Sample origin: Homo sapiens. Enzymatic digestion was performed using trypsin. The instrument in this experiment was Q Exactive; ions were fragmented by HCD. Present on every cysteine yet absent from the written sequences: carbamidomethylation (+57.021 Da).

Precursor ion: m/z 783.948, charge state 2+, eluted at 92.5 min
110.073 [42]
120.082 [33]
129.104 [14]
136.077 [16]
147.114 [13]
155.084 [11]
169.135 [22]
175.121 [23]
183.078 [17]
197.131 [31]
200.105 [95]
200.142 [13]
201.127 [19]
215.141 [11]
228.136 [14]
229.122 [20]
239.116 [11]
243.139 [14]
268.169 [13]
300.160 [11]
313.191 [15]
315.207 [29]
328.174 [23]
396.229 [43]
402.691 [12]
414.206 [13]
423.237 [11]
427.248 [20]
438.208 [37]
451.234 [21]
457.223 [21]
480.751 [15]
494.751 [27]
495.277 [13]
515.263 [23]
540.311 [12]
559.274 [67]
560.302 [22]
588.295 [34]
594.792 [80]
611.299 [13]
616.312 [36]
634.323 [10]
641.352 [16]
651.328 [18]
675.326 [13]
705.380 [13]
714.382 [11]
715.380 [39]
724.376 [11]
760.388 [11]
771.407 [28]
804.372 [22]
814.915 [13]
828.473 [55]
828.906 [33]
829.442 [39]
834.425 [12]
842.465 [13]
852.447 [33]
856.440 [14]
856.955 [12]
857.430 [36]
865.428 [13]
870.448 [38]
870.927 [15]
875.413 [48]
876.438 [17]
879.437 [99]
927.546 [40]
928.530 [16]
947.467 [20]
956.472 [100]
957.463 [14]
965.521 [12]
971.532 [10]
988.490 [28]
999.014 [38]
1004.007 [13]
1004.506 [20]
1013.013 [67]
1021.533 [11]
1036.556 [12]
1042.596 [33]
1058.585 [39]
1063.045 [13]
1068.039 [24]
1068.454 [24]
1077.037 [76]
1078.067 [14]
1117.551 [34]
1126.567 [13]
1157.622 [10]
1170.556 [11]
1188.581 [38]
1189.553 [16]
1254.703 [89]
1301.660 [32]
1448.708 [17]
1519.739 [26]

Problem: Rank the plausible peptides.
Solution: AQLPVMVIVTPQDR (99%)

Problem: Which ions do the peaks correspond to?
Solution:
175.121,y1
183.078,b2-NH3
200.105,b2
313.191,b3
515.263,y4
616.312,y5
715.380,y6
828.473,y7
927.546,y8
1058.585,y9
1254.703,y11

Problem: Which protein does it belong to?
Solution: Nucleolar protein 6 (NOL6, Q9H6R4), residues 942 to 955.

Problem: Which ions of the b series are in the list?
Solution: b2 and b3.

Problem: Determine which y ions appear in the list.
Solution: y1, y4, y5, y6, y7, y8, y9 and y11.